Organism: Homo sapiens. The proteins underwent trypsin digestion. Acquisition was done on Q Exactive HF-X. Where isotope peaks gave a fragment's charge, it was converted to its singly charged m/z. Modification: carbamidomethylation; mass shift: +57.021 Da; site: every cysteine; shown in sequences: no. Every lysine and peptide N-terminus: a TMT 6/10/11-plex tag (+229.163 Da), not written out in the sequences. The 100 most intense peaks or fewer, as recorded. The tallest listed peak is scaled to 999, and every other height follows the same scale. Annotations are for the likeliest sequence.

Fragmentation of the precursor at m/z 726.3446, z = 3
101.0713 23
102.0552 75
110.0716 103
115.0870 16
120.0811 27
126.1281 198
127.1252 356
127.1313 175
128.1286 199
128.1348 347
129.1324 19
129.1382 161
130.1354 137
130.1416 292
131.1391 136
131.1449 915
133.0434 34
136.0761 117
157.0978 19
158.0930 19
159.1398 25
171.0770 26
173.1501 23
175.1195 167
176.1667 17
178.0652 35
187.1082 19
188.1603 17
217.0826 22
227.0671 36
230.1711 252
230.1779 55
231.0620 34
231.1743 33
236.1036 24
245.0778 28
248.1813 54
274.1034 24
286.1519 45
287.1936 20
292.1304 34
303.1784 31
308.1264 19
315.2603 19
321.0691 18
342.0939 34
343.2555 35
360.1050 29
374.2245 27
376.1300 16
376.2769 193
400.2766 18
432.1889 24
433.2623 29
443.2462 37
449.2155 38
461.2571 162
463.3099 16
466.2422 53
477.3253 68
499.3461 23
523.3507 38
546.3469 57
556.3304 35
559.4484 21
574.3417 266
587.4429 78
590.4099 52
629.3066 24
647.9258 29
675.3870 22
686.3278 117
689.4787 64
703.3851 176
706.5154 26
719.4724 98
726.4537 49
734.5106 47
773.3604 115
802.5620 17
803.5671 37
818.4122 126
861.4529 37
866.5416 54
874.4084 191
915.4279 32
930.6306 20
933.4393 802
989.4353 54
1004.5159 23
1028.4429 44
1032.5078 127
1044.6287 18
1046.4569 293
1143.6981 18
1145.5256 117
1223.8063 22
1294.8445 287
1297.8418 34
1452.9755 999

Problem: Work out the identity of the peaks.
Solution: 101.0713 (imm(Q)) | 102.0552 (imm(E)) | 126.1281 (reporter ion) | 127.1252 (reporter ion) | 127.1313 (reporter ion) | 128.1286 (reporter ion) | 128.1348 (reporter ion) | 129.1324 (reporter ion) | 129.1382 (reporter ion) | 130.1354 (reporter ion) | 130.1416 (reporter ion) | 131.1391 (reporter ion) | 131.1449 (reporter ion) | 136.0761 (imm(Y)) | 157.0978 (VG internal) | 158.0930 (y1-NH3+) | 175.1195 (y1+) | 217.0826 (DT internal) | 227.0671 (ED-H2O internal) | 230.1711 (whole tag) | 231.0620 (DD internal) | 231.1743 (whole tag iso1) | 245.0778 (ED internal) | 274.1034 (GDT internal) | 286.1519 (y2-NH3+) | 287.1936 (b1+) | 292.1304 (YQ internal) | 303.1784 (y2+) | 308.1264 (SGY internal) | 342.0939 (EDD-H2O internal) | 360.1050 (EDD internal) | 374.2245 (b2+) | 433.2623 (a3+) | 443.2462 (b3-H2O+) | 449.2155 (y3-NH3+) | 461.2571 (b3+) | 466.2422 (y3+) | 546.3469 (a4+) | 556.3304 (b4-H2O+) | 574.3417 (b4+) | 629.3066 (y4+) | 675.3870 (a5+) | 686.3278 (y5+) | 703.3851 (b5+) | 773.3604 (y6+) | 818.4122 (b6+) | 874.4084 (y7+) | 915.4279 (b7-H2O+) | 933.4393 (b7+) | 989.4353 (y8+) | 1004.5159 (a8+) | 1028.4429 (y9-H2O+) | 1032.5078 (b8+) | 1046.4569 (y9+) | 1145.5256 (y10+)

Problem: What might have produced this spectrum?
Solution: GSSLEDDVVGDTSGYYQR [0.99]

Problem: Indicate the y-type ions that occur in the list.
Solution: y1, y2, y3, y4, y5, y6, y7, y8, y9 and y10.

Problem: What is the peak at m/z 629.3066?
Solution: That peak, m/z 629.3066, is y4+: the last 4 residues (YYQR), charge 1+.

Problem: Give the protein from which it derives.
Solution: Annexin A5 (ANXA5, P08758), residues 134 to 151.